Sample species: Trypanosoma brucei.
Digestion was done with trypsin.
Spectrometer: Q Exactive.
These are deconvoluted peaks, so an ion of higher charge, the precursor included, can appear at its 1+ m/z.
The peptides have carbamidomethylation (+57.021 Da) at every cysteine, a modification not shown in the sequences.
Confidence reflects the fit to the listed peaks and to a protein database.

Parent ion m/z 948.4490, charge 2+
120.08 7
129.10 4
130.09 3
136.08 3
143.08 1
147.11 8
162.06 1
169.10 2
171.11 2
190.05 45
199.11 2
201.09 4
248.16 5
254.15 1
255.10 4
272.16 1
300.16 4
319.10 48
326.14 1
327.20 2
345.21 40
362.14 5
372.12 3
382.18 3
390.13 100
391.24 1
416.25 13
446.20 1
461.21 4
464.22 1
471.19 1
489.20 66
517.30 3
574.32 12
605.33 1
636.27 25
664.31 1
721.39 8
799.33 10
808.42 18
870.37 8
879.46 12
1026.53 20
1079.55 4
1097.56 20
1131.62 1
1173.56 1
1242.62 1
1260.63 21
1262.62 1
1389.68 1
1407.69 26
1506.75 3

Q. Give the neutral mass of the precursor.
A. Take the m/z, subtract 1.00728, multiply what remains by 2, and you get 1894.883 Da.

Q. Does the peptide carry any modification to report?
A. Yes. Present: acetylation on the N-terminus and oxidation on M1.

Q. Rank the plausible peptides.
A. {"(ac)-M(ox)EAVFYAFASFGTAPTK": "confident"}

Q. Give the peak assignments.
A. y1 = 147.11, y2 = 248.16, y3 = 345.21, y4 = 416.25, y5 = 517.30, y6 = 574.32, y7 = 721.39, y8 = 808.42, y9 = 879.46, y10 = 1026.53, y11 = 1097.56, y12 = 1260.63, y13 = 1407.69, b1 = 190.05, b2 = 319.10, b3 = 390.13, b4 = 489.20, b5 = 636.27, b6 = 799.33, b7 = 870.37, y1-H2O = 129.10, y1-NH3 = 130.09, y3-H2O = 327.20, y11-H2O = 1079.55, y12-H2O = 1242.62, y13-H2O = 1389.68, b2-CH4SO = 255.10, b3-CH4SO = 326.14, b3-H2O = 372.12, b4-H2O = 471.19, a1 = 162.06, a3 = 362.14, a4 = 461.21, int(AP) = 169.10, int(AV) = 171.11, int(PT) = 199.11, int(EA) = 201.09, int(EAV) = 300.16, int(FYA) = 382.18, Imm-F = 120.08, Imm-Y = 136.08

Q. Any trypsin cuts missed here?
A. Missed sites: 0.

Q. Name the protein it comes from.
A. P25-alpha (Tb04.2H8.1370, D6XFL0), residues 1 to 17.

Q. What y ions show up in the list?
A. y1, y2, y3, y4, y5, y6, y7, y8, y9, y10, y11, y12 and y13.